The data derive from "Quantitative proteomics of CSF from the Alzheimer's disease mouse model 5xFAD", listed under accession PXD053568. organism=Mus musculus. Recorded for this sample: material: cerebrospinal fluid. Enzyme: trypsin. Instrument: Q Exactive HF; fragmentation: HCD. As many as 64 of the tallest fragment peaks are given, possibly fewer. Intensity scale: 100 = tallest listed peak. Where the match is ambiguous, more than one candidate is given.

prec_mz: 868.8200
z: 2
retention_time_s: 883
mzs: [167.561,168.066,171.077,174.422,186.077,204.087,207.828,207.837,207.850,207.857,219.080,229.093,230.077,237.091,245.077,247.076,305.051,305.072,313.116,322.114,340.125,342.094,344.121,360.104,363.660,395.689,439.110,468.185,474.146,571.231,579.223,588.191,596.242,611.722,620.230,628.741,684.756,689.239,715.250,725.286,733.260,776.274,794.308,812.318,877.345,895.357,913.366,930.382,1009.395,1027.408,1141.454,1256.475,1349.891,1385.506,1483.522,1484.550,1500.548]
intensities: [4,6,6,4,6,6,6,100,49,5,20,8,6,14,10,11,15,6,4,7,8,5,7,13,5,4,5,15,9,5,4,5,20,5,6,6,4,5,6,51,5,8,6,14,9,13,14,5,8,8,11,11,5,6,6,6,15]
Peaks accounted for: {"237.091": "y(2)", "340.125": "b(3)", "468.185": "b(4)", "596.242": "b(5)", "725.286": "b(6)", "812.318": "b(7)", "913.366": "b(8)", "1027.408": "b(9)", "1141.454": "b(10)", "571.231": "b(10)++", "1256.475": "b(11)", "628.741": "b(11)++", "1500.548": "b(13)", "219.080": "y(2)-H2O", "322.114": "b(3)-H2O", "794.308": "b(7)-H2O", "895.357": "b(8)-H2O", "1009.395": "b(9)-H2O", "620.230": "b(11)-NH3++", "684.756": "b(12)-NH3++", "1483.522": "b(13)-NH3", "229.093": "internal NN", "230.077": "internal ND", "245.077": "internal DE", "247.076": "internal DM", "342.094": "internal DED-H2O", "344.121": "internal NND", "360.104": "internal DED", "474.146": "internal NDED"}
Interpretation: DSHQQESTNNDEDMS [99%]
Elemental formula: C64H97N21O34S; Calculated monoisotopic mass: 1735.6228 Da; Intensity explained: 53%; Bonds covered: 10 of 14; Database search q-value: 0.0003; Protein match: Proenkephalin-A (Penk, P22005); Position in protein: 170-184; Residues the ladder does not order: D1-H3, E12-D13, M14-S15